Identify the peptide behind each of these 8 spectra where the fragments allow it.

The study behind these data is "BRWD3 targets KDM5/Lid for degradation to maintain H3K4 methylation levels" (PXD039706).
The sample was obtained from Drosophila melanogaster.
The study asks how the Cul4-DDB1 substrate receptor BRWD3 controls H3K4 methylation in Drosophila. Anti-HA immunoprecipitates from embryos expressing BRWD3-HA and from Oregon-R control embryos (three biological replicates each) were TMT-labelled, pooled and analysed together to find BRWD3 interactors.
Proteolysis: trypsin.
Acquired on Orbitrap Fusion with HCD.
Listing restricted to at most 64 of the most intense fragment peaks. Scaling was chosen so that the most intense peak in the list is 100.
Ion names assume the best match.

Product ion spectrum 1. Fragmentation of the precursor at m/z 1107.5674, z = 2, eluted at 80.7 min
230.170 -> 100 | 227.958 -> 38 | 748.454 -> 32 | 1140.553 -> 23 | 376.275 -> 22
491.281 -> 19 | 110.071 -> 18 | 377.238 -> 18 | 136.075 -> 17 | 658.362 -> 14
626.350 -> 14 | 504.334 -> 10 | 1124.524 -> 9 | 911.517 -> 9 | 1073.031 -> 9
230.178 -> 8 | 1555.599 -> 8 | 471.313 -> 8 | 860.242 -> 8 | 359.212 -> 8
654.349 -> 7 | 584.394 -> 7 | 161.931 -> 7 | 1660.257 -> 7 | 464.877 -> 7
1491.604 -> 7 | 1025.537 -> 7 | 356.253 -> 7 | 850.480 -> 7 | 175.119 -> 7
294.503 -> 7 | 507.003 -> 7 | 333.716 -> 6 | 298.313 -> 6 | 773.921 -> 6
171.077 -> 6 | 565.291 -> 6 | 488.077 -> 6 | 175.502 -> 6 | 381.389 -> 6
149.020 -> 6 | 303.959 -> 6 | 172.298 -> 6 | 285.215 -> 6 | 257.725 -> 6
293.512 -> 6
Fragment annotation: Y immonium = 136.075, whole tag = 230.170, y1 = 376.275, b1 = 377.238, b2 = 491.281, y2 = 504.334, a3 = 626.350, b3 = 654.349, y4 = 748.454, y5 = 911.517, b8 = 1140.553
What it could be: {"[+229.1629]-FNYNSGLDYYPFQK[+229.1629]": "almost certain"}
Modified residues: a TMT 6/10/11-plex tag on the N-terminus and a TMT 6/10/11-plex tag on K14
Monoisotopic mass: 2213.1199 Da

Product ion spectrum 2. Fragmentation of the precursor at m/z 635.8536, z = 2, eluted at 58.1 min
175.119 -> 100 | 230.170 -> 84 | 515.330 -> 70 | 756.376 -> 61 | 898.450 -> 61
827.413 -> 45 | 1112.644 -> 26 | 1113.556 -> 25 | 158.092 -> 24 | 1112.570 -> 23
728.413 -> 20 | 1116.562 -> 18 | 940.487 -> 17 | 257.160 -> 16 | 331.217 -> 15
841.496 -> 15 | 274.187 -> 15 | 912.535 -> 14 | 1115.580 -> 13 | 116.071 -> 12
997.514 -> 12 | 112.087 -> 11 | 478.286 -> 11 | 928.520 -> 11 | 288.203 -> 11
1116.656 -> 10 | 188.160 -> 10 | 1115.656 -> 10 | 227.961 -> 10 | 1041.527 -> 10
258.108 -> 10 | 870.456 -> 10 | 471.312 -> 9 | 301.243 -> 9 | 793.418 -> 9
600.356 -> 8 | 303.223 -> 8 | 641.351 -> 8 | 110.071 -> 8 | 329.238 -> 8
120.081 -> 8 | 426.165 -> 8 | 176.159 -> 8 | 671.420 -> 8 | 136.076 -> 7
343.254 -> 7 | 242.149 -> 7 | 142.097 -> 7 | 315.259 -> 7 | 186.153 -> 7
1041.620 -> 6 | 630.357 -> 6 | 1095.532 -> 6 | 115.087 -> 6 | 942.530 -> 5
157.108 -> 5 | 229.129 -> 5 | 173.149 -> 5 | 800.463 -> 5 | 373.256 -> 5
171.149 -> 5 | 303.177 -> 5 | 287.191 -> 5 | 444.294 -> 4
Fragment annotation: R-NH3 immonium = 112.087, F immonium = 120.081, Y immonium = 136.076, y1-H2O = 157.108, y1-NH3 = 158.092, y1 = 175.119, whole tag = 230.170, int AAV = 242.149, y2-NH3 = 257.160, int DAA = 258.108, y2 = 274.187, a1 = 303.223, b1 = 331.217, y3 = 373.256, int FYD = 426.165, y4 = 444.294, b2 = 478.286, y5 = 515.330, y6 = 630.357, b3 = 641.351, b4 = 756.376, y7 = 793.418, b5 = 827.413, a6 = 870.456, b6 = 898.450, y8 = 940.487, b7 = 997.514
What it could be: {"[+229.1629]-TFYDAAVVR": "almost certain"}
Modified residues: a TMT 6/10/11-plex tag on the N-terminus
Monoisotopic mass: 1269.6920 Da

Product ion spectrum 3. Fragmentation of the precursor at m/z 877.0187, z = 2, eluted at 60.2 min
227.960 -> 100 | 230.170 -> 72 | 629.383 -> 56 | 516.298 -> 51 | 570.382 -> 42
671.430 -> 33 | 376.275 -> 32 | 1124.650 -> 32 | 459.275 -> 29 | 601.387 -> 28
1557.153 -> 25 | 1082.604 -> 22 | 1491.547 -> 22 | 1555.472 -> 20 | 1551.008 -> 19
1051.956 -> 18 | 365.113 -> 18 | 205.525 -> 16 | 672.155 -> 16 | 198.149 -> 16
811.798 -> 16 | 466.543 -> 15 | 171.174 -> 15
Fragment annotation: whole tag = 230.170, y1 = 376.275, b3 = 459.275, b4 = 516.298, y3 = 570.382, a5 = 601.387, b5 = 629.383, y4 = 671.430, b9 = 1082.604, y8 = 1124.650
What it could be: {"[+229.1629]-SAAGLPQLDTPPK[+229.1629]": "almost certain"}
Modified residues: a TMT 6/10/11-plex tag on the N-terminus and a TMT 6/10/11-plex tag on K13
Monoisotopic mass: 1752.0187 Da

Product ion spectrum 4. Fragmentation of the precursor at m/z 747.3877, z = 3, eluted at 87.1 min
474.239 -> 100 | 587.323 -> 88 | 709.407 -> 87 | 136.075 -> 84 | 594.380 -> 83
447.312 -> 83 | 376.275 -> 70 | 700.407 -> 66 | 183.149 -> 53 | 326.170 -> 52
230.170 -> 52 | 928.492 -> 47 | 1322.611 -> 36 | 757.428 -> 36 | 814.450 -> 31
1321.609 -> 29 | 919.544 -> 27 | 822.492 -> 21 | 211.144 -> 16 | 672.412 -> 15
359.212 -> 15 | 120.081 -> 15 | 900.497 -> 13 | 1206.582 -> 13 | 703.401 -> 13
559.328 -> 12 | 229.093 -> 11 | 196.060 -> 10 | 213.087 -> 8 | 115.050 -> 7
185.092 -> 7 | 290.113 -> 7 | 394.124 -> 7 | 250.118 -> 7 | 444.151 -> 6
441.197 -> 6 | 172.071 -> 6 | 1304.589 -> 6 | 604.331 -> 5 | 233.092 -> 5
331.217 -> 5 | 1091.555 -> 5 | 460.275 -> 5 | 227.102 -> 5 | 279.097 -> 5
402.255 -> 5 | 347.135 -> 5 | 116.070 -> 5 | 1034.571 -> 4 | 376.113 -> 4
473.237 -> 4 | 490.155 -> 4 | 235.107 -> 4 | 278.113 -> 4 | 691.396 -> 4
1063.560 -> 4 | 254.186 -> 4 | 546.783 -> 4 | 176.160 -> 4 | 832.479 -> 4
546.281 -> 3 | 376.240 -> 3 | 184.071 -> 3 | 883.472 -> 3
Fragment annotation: int GG = 115.050, F immonium = 120.081, Y immonium = 136.075, int GN = 172.071, int PL-CO = 183.149, int DP-CO = 185.092, int PL = 211.144, int DP = 213.087, int GGN = 229.093, whole tag = 230.170, int NY-CO = 250.118, int NY = 278.113, int YD = 279.097, int DPL = 326.170, a1 = 331.217, b1 = 359.212, y1 = 376.275, int YDD = 394.124, int DDPL = 441.197, y2 = 447.312, y6^2+ = 460.275, int PLDF = 473.237, b2 = 474.239, a3 = 559.328, b3 = 587.323, y3 = 594.380, a4 = 672.412, y4-H2O = 691.396, b4 = 700.407, y4 = 709.407, b5 = 757.428, b6 = 814.450, y5 = 822.492, a7 = 900.497, y6 = 919.544, b7 = 928.492, y7 = 1034.571, a8 = 1063.560, b8 = 1091.555, b9 = 1206.582, b10-NH3 = 1304.589, b10 = 1321.609, b10 isotope = 1322.611
What it could be: {"[+229.1629]-EDLLGGNYDDPLDFAK[+229.1629]": "almost certain"}
Modified residues: a TMT 6/10/11-plex tag on the N-terminus and a TMT 6/10/11-plex tag on K16
Monoisotopic mass: 2239.1414 Da

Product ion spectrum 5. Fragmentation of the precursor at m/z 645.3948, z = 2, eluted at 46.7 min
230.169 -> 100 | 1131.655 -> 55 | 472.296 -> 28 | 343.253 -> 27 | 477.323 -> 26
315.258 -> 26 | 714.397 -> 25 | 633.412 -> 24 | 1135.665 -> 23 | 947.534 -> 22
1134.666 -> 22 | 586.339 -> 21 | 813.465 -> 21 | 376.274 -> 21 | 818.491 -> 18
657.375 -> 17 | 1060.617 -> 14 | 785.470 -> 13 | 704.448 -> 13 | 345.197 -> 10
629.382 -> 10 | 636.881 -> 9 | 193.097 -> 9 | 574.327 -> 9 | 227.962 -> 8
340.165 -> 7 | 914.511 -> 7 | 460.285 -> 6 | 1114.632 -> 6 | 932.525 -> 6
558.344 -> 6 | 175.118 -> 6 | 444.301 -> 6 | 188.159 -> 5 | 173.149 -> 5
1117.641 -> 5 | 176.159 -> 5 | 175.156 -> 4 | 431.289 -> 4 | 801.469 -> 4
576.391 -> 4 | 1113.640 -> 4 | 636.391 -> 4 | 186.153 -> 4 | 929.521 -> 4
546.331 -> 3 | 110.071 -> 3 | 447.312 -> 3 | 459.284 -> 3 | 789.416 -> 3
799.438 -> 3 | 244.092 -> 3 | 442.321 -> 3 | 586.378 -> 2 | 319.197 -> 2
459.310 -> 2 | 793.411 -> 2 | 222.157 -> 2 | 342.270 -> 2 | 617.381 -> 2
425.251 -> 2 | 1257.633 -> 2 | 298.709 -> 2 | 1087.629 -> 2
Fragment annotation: whole tag = 230.169, int EN = 244.092, a1 = 315.258, b1 = 343.253, y1 = 376.274, a2 = 444.301, y2-H2O = 459.310, b2 = 472.296, y2 = 477.323, a3 = 558.344, y3 = 576.391, b3 = 586.339, a4 = 629.382, y4 = 633.412, prec-H2O^2+ = 636.391, prec-NH3^2+ = 636.881, b4 = 657.375, y5 = 704.448, b5 = 714.397, a6 = 785.470, y6-NH3 = 801.469, b6 = 813.465, y6 = 818.491, b7 = 914.511, y7-H2O = 929.521, y7 = 947.534
What it could be: {"[+229.1629]-IENAGVTK[+229.1629]": "almost certain"}
Modified residues: a TMT 6/10/11-plex tag on the N-terminus and a TMT 6/10/11-plex tag on K8
Monoisotopic mass: 1288.7756 Da

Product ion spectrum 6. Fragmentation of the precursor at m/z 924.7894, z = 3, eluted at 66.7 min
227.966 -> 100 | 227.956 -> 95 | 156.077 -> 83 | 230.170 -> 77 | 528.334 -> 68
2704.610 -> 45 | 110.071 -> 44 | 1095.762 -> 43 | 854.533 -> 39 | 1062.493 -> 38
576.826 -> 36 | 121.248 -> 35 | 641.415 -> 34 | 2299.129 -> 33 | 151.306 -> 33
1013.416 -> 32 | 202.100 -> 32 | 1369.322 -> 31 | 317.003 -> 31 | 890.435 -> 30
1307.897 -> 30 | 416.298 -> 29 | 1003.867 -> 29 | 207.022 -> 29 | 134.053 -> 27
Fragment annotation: H immonium = 110.071, y1 = 156.077, whole tag = 230.170, b3 = 528.334, b4 = 641.415, b7 = 854.533, y10 = 1062.493, b21-NH3 = 2299.129
What it could be: {"[+229.1629]-IGQLGGVLDGC[+57.0215]APNEPIHNGSTAEH": "about even"}

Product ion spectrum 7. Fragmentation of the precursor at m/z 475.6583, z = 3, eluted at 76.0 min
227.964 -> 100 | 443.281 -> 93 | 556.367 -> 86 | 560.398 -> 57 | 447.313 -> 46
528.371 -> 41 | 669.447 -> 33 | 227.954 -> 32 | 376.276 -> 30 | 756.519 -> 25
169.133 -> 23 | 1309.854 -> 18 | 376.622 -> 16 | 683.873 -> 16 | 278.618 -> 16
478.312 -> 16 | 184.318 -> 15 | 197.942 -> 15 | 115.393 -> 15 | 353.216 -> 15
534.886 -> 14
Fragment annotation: y1 = 376.276, b2 = 443.281, y2 = 447.313, a3 = 528.371, b3 = 556.367, y3 = 560.398, b4 = 669.447, y5 = 756.519
What it could be: {"[+229.1629]-VNIIPVIAK[+229.1629]": "almost certain"}
Modified residues: a TMT 6/10/11-plex tag on the N-terminus and a TMT 6/10/11-plex tag on K9
Monoisotopic mass: 1423.9532 Da

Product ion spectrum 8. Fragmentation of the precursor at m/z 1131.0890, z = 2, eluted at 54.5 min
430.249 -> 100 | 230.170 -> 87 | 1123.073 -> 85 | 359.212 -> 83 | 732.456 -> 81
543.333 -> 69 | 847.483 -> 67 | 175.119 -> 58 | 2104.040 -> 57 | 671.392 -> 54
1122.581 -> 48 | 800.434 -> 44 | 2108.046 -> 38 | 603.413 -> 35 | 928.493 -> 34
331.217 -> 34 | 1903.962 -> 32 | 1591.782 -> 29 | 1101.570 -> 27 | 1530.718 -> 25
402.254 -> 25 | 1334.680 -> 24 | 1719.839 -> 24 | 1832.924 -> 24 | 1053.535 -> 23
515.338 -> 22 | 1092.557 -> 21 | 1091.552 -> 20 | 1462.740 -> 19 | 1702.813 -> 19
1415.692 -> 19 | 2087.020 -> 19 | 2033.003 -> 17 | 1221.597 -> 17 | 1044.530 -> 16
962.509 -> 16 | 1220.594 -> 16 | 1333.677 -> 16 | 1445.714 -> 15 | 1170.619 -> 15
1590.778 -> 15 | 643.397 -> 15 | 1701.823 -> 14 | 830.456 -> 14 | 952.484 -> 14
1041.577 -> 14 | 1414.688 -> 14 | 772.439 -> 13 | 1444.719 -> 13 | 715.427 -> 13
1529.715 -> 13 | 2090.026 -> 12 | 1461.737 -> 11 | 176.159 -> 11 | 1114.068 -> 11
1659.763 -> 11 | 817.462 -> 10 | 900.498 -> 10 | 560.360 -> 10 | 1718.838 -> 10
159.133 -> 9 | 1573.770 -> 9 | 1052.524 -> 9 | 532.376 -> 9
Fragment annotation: y1 = 175.119, whole tag = 230.170, a1 = 331.217, b1 = 359.212, a2 = 402.254, b2 = 430.249, a3 = 515.338, y2 = 532.376, b3 = 543.333, y3 = 603.413, a4 = 643.397, b4 = 671.392, y4-NH3 = 715.427, y4 = 732.456, a5 = 772.439, b5 = 800.434, y5-NH3 = 830.456, y5 = 847.483, a6 = 900.498, b6 = 928.493, y6 = 962.509, b7 = 1041.577, y7 = 1091.552, y7 isotope = 1092.557, prec-NH3^2+ = 1122.581, prec-NH3^2+ isotope = 1123.073, b8 = 1170.619, y8 = 1220.594, y8 isotope = 1221.597, y9 = 1333.677, y9 isotope = 1334.680, b10 = 1414.688, b10 isotope = 1415.692, y10-NH3 = 1444.719, y10-NH3 isotope = 1445.714, y10 = 1461.737, y10 isotope = 1462.740, b11 = 1529.715, y11 = 1590.778, y12-NH3 = 1701.823, y12-NH3 isotope = 1702.813, y12 = 1718.838
What it could be: {"[+229.1629]-EALQEQLEEDDEAK[+229.1629]R": "almost certain"}
Modified residues: a TMT 6/10/11-plex tag on the N-terminus and a TMT 6/10/11-plex tag on K14
Monoisotopic mass: 2260.1589 Da